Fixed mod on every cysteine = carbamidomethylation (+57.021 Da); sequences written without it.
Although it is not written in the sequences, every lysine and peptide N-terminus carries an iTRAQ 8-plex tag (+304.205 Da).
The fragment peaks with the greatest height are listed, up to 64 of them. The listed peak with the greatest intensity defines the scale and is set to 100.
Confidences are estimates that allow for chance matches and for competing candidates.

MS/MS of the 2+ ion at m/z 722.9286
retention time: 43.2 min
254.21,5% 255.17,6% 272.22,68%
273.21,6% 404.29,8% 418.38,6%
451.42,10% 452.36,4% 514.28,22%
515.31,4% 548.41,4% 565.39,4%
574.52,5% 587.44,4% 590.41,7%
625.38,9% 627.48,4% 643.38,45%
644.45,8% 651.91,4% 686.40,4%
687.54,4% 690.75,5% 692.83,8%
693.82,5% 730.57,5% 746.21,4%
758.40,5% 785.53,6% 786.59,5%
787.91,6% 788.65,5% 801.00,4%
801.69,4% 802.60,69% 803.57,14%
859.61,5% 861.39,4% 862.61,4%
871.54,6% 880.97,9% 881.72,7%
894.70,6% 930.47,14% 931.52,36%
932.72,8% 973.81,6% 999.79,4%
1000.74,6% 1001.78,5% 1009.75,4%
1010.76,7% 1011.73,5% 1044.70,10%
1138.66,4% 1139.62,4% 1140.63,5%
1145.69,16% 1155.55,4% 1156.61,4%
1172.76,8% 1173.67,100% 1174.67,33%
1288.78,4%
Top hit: IRIDELEPR
Conf.: 90%
Other possibilities: nothing close
Precursor error: +5.1 ppm | Protein match: Glucosidase II alpha subunit (Ganab, D3ZAN3)
Annotation: 272.22: y2+, 643.38: y5+, 758.40: y6+, 871.54: y7+, 418.38: b1+, 574.52: b2+, 687.54: b3+, 802.60: b4+, 931.52: b5+, 1044.70: b6+, 1173.67: b7+, 254.21: y2-H2O+, 255.17: y2-NH3+, 625.38: y5-H2O+, 785.53: b4-NH3+, 1156.61: b7-NH3+, 1145.69: a7+, 514.28: y4+ or y8++, 644.45: y5+ iso1, 803.57: b4+ iso1, 1174.67: b7+ iso1

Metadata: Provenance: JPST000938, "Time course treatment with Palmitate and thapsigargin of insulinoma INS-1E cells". The sample is from Rattus rattus. Conditions of this sample: material: INS-1E insulinoma cells; strain: INS-1E. The digesting enzyme was trypsin. Mass spectrometer: LTQ Orbitrap Velos. Fragmentation method: CID. Fragment m/z values are accurate only to about 0.5.